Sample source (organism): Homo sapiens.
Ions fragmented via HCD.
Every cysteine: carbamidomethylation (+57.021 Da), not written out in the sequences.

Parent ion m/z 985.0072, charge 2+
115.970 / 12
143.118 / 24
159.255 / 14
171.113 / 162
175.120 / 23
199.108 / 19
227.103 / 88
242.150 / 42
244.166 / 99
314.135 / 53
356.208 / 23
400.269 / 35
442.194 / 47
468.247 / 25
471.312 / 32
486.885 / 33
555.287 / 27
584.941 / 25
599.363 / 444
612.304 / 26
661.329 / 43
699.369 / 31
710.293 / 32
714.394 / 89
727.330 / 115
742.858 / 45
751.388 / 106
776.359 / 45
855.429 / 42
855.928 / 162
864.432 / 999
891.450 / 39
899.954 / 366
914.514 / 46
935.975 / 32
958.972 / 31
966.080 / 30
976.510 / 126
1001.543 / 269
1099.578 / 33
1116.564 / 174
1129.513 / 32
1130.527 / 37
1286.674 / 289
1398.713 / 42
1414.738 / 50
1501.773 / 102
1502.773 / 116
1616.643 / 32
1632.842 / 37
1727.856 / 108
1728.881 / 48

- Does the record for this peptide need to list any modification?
  No reportable modification.

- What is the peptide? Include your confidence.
  VAAPESQGLDSSLDGAARPK, probability 0.99

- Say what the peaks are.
  244.166 -> y2 | 400.269 -> y3 | 471.312 -> y4 | 599.363 -> y6 | 714.394 -> y7 | 914.514 -> y9 | 1001.543 -> y10 | 1116.564 -> y11 | 1286.674 -> y13 | 1414.738 -> y14 | 1501.773 -> y15 | 751.388 -> y15++ | 1727.856 -> y17 | 864.432 -> y17++ | 899.954 -> y18++ | 171.113 -> b2 | 242.150 -> b3 | 468.247 -> b5 | 555.287 -> b6 | 855.429 -> y17-H2O++ | 855.928 -> y17-NH3++ | 891.450 -> y18-NH3++ | 143.118 -> a2 | 199.108 -> internal PE-CO | 227.103 -> internal PE | 314.135 -> internal PES | 356.208 -> internal GAAR | 442.194 -> internal PESQ | 612.304 -> internal PESQGL | 1502.773 -> y15 13C